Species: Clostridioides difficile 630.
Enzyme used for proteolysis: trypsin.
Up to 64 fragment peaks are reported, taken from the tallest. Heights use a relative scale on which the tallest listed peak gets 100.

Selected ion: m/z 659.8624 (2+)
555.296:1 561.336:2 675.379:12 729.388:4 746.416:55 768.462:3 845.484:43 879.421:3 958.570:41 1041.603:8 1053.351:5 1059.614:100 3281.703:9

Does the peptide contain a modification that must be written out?
No reportable modification.

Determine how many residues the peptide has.
The peptide has 12 residues.

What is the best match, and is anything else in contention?
1. MQTLVANSSVIR (confidence 99%)

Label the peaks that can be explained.
555.296,b5-H2O
561.336,y5
675.379,y6
729.388,y7-NH3
746.416,y7
845.484,y8
958.570,y9
1041.603,y10-H2O
1059.614,y10

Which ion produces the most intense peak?
The annotation at m/z 1059.614 is y10, which stands for the last 10 residues (TLVANSSVIR), charge 1+.

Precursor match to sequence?
+2.1 ppm, based on a calculated m/z of 659.8610.

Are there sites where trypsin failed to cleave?
No, none.